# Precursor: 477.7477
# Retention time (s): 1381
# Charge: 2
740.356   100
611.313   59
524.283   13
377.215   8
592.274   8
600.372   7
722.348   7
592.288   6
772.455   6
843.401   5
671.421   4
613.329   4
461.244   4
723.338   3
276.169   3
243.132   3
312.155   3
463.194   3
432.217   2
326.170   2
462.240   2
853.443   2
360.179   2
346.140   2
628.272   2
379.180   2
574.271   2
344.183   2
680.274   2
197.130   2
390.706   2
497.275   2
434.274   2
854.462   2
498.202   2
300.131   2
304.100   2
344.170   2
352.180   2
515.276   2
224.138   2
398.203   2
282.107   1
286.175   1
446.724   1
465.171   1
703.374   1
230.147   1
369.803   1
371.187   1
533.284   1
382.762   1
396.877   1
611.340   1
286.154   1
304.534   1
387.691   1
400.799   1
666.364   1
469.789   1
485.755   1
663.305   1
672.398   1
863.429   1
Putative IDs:
1) TLESFTTR (confidence 99%)
Mods: none
Molecular formula: C41H67N11O15
Share of listed intensity explained: 62%
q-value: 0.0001
Residues the ladder does not order: T7-R8
Explained peaks: 276.17 y2, 377.22 y3, 524.28 y4, 611.31 y5, 740.36 y6, 853.44 y7, 344.18 b3, 722.35 y6-18, 723.34 y6-17, 197.13 b2-18, 326.17 b3-18

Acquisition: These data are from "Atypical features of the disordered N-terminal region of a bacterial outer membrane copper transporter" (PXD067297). The analysed material came from Caulobacter vibrioides NA1000. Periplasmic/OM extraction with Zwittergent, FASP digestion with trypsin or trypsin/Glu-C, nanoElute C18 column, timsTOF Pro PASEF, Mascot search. Sample conditions: strain: NA1000; medium: PYE. The digesting enzyme was trypsin. Source instrument: timsTOF Pro.